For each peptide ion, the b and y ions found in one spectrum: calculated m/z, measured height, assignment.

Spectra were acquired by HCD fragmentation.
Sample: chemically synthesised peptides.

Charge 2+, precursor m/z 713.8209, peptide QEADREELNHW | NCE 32
205.097;12% [y1]
342.156;33% [y2]
456.199;10% [y3]
486.225;11% [b8(2+)]
611.776;29% [b10(2+)]
858.359;20% [b7]
971.443;25% [b8]
1085.486;100% [b9]
1222.545;9% [b10]

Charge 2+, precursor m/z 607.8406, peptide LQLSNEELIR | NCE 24
175.119;8% [y1]
242.150;100% [b2]
288.203;5% [y2]
330.190;1% [y5(2+)]
355.234;15% [b3]
387.211;1% [y6(2+)]
401.287;4% [y3]
430.727;1% [y7(2+)]
442.266;2% [b4]
487.269;5% [y8(2+)]
530.330;6% [y4]
551.299;11% [y9(2+)]
556.309;1% [b5]
659.372;4% [y5]
685.352;1% [b6]
773.415;9% [y6]
814.394;1% [b7]
860.447;37% [y7]
927.478;1% [b8]
973.531;79% [y8]
1040.562;1% [b9]
1101.590;1% [y9]

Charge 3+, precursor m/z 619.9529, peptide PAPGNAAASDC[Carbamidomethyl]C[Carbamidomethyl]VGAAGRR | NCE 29
169.097;23% [b2]
503.737;7% [y9(2+)]
604.767;5% [y11(2+)]
640.285;10% [y12(2+)]
675.804;18% [y13(2+)]
711.322;14% [y14(2+)]
768.344;8% [y15(2+)]
796.854;17% [y16(2+)]
845.381;100% [y17(2+)]
880.899;9% [y18(2+)]

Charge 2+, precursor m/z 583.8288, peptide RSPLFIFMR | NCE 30
175.119;100% [y1]
244.140;15% [b2]
601.346;13% [b5]
714.430;55% [b6]
826.464;13% [y6]
861.498;33% [b7]
923.517;92% [y7]
992.539;42% [b8]
1010.549;85% [y8]

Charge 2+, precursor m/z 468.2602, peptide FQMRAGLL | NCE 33
132.102;60% [y1]
245.186;7% [y2]
276.134;18% [b2]
529.346;12% [y5]
660.386;100% [y6]
691.334;24% [b6]
788.445;35% [y7]
804.419;14% [b7]

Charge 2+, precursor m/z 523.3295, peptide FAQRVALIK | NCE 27
147.113;67% [y1]
219.113;4% [b2]
260.197;31% [y2]
301.674;1% [b5(2+)]
337.193;8% [b6(2+)]
347.171;1% [b3]
373.281;7% [y3]
393.735;15% [b7(2+)]
414.277;5% [y7(2+)]
444.318;4% [y4]
449.795;7% [y8(2+)]
450.277;4% [b8(2+)]
503.272;4% [b4]
543.386;3% [y5]
602.341;4% [b5]
673.378;22% [b6]
699.488;2% [y6]
786.462;100% [b7]
827.546;7% [y7]
898.583;3% [y8]
899.546;95% [b8]